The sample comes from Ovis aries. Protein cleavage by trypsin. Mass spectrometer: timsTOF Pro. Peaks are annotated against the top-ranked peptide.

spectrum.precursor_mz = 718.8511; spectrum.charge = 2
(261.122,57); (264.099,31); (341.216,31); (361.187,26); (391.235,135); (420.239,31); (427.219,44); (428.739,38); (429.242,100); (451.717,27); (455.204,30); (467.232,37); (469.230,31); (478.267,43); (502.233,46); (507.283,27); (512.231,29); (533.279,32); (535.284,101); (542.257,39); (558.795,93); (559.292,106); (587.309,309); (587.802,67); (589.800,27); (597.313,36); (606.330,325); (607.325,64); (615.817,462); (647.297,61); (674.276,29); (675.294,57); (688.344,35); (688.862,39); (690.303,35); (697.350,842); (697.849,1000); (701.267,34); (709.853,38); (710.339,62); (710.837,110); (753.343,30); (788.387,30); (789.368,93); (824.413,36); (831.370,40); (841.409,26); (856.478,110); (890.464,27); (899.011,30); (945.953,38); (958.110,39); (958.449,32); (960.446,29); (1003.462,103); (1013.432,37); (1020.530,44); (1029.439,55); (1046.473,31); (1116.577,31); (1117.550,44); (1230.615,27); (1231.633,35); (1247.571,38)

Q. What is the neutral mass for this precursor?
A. M = (m/z − 1.00728) × 2 = 1435.688 Da.

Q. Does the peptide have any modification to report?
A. Yes - carbamylation on the N-terminus.

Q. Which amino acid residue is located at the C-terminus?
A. Lysine, K.

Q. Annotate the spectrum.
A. [(264.099, "b2"), (391.235, "y3"), (428.739, "y8++"), (451.717, "b8++"), (455.204, "int. GPYH"), (478.267, "y4"), (535.284, "y5"), (558.795, "y10++"), (559.292, "y10++ iso1"), (587.309, "y11++"), (606.330, "y6"), (615.817, "y12++"), (709.853, "prec-H2O++"), (710.339, "prec-NH3++"), (831.370, "b7"), (856.478, "y8"), (1046.473, "b10"), (1116.577, "y10"), (1230.615, "y12")]

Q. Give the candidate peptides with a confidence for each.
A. [Carbamyl]-YGGPYHIAGSPFK
Assignment confidence: 85%

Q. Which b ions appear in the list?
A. b2, b7, b8 and b10.

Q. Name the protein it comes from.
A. Filamin A (FLNA, A0AC11E040), residues 2561 to 2573 (other genes whose proteins hold it: 1).

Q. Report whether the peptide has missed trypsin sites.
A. None were missed.

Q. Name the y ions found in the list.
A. y3, y4, y5, y6, y8, y10, y11 and y12.